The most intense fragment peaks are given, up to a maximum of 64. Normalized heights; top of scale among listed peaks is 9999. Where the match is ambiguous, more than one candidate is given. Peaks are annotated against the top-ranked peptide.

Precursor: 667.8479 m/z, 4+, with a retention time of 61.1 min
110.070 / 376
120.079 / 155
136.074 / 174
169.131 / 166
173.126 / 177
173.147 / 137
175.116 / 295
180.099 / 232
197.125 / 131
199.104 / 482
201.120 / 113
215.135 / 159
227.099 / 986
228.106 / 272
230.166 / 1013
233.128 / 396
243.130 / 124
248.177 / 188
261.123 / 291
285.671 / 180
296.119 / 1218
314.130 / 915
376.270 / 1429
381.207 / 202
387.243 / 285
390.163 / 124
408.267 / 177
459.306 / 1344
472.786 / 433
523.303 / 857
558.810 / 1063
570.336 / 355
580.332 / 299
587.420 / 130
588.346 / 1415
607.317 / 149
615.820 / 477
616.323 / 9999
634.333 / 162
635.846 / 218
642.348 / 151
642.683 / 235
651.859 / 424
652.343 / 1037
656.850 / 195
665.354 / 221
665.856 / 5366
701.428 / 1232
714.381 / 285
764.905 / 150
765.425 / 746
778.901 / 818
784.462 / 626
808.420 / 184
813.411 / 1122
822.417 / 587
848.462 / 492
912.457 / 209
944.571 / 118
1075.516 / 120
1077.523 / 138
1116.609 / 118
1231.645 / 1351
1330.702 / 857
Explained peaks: 376.270 y1 +K[+229.1629], 523.303 y2 +M[+15.9949], 652.343 y3 +E, 765.425 y4 +L, 912.457 y5 +M[+15.9949], 587.420 b1 +[+229.1629]-K[+229.1629], 408.267 b3(2+) +EV, 944.571 b4 +E, 472.786 b4(2+), 1116.609 b6 +GD, 558.810 b6(2+), 1231.645 b7 +D, 616.323 b7(2+), 1330.702 b8 +V, 665.856 b8(2+), 714.381 b9(2+) +P, 778.901 b10(2+) +E, 822.417 b11(2+) +S, 459.306 y2-64, 588.346 y3-64, 634.333 y3-18, 701.428 y4-64, 848.462 y5-64, 607.317 b7-18(2+), 656.850 b8-18(2+), 813.411 b11-18(2+), 169.131 VP-28 internal, 173.126 SI-28 internal, 197.125 VP internal, 199.104 PE-28 internal, 201.120 SI internal, 215.135 LE-28 internal, 227.099 PE internal, 233.128 IM[+15.9949]-28 internal, 243.130 LE internal, 261.123 IM[+15.9949] internal, 296.119 PES-18 internal, 314.130 PES internal, 390.163 M[+15.9949]LE internal, 230.166 cleaved tag
Leading candidate: [+229.1629]-K[+229.1629]EVEGDDVPESIM[+15.9949]LEM[+15.9949]K[+229.1629]
Confidence: near certain
Other candidates: none found
PTMs: a TMT 6/10/11-plex tag on the N-terminus, a TMT 6/10/11-plex tag on K1, oxidation on M13, oxidation on M16 and a TMT 6/10/11-plex tag on K17
Elemental formula: C106[13C]12H197N22[15N]3O39S2
Monoisotopic mass: 2667.3956 Da
Precursor mass error: -12.4 ppm
Intensity explained: 86%
Bond coverage: 14 of 16
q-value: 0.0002
Protein: Heterogeneous nuclear ribonucleoprotein U-like protein 2 (Hnrnpul2, Q00PI9)
Neutral mass: 2667.362 Da

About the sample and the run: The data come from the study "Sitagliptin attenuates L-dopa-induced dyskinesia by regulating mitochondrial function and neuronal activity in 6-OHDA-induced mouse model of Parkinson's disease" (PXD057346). The biological material was derived from Mus musculus. The study tests whether sitagliptin, an antidiabetic drug, reduces L-dopa-induced dyskinesia in a mouse model of Parkinson's disease made by unilateral 6-OHDA lesion. Lesioned mice received L-dopa with vehicle or with sitagliptin for 11 days, and striatal proteomes were compared by TMT 11-plex labelling with high-pH fractionation. The sample: run type: fraction series; material: striatum; mixed conditions: vehicle + L-dopa and sitagliptin + L-dopa; fraction: fraction 11. Digestion was done with trypsin. Acquisition: HCD on Orbitrap Exploris 240.